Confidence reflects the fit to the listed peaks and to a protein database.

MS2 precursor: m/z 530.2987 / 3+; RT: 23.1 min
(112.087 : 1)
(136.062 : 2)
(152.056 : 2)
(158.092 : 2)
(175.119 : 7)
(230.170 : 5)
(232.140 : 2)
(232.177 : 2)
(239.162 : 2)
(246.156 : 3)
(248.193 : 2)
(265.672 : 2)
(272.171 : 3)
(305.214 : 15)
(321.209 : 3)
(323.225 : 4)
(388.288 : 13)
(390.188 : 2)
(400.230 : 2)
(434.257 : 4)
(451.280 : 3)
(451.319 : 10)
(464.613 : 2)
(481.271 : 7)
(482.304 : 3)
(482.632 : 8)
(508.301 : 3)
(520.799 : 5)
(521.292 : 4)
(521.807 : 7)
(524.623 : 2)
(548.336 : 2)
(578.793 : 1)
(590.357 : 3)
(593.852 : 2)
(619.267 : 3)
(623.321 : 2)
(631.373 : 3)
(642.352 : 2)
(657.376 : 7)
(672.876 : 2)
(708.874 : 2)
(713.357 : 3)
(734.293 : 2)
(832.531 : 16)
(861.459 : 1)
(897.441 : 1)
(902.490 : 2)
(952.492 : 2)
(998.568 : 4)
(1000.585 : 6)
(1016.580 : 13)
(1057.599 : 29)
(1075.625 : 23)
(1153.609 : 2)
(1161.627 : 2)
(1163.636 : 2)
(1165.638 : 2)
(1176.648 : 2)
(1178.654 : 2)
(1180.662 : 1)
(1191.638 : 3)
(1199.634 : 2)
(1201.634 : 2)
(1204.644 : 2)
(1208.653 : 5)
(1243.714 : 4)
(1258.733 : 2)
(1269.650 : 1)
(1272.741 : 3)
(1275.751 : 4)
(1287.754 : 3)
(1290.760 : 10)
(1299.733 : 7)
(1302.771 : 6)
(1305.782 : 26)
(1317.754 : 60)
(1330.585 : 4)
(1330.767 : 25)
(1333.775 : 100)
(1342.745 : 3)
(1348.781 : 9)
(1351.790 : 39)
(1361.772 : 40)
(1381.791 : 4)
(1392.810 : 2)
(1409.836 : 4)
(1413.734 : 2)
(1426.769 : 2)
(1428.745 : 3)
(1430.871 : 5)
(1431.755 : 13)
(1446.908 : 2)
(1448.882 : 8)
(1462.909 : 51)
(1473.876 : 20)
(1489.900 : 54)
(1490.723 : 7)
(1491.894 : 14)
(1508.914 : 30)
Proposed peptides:
1. (tmtpro)-ERS(ph)PQRK(tmtpro), fairly high, 90%
PTMs: a TMTpro tag on the N-terminus, phosphorylation on S3 and a TMTpro tag on K7
Elemental formula: C52[13C]14H116N17[15N]4O21P
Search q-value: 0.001
Protein: Cell division cycle and apoptosis regulator protein 1 (Ccar1, Q8CH18)
Location: 328-334
Precursor neutral mass: 1587.874 Da
Stretches of unproven order: P4-R6
Assignments:
832.531: y4
305.214: intact tag
451.319: y1
520.799: b6-H3PO4^2+
434.257: b1
451.280: y5-H3PO4^2+
590.357: b2
524.623: precursor-NH3^3+
112.087: Imm-R-NH3

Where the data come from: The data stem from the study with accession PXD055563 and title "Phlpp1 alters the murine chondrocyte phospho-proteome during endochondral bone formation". The biological material was derived from Mus musculus. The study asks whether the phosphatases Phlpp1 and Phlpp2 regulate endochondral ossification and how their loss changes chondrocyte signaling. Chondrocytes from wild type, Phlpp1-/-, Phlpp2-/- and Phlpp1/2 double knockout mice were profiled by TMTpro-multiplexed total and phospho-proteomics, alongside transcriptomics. The sample: material: chondrocytes; extract: phosphopeptide enriched (Fe-NTA); fraction: 09. Proteins were subjected to digestion with trypsin. What were the spectra measured on? Orbitrap Fusion Lumos.